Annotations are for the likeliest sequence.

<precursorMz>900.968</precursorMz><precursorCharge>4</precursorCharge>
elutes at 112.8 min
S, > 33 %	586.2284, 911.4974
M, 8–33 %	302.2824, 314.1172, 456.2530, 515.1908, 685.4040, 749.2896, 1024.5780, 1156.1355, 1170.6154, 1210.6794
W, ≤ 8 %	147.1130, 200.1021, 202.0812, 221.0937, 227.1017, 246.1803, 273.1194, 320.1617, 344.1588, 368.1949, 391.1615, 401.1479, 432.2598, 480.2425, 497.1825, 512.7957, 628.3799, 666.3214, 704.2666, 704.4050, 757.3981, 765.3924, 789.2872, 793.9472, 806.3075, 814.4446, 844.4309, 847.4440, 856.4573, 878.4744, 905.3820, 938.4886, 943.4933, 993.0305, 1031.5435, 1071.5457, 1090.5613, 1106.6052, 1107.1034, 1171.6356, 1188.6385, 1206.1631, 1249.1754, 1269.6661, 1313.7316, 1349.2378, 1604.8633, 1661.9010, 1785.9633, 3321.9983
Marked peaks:
147.1130 y(1)
246.1803 y(2)
432.2598 y(3)
628.3799 y(5)
685.4040 y(6)
814.4446 y(7)
911.4974 y(8)
456.2530 y(8)^2+
1024.5780 y(9)
512.7957 y(9)^2+
1210.6794 y(11)
1661.9010 y(16)
1106.6052 y(21)^2+
1156.1355 y(22)^2+
1249.1754 y(24)^2+
314.1172 b(3)
401.1479 b(4)
515.1908 b(5)
586.2284 b(6)
749.2896 b(7)
806.3075 b(8)
905.3820 b(9)
793.9472 y(15)-H2O^2+
497.1825 b(5)-H2O
789.2872 b(8)-NH3
200.1021 int. AQ
202.0812 int. SN
221.0937 int. YG
227.1017 int. PE
273.1194 int. ASN
320.1617 int. YGV
480.2425 int. PEGPV
666.3214 int. PEGPVW
1107.1034 y(21)^2+ 13C
Possible identities: {"C[+39.9949]VASNAYGVAQSVVNLSVHGPPTVSVLPEGPVWVK": "70%", "other": "30%"}
Observed mass: 3599.843 Da

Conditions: Sample species: Homo sapiens. Sample details: material: sural nerve. Protease: trypsin. Recorded with HCD fragmentation (instrument: Q Exactive HF).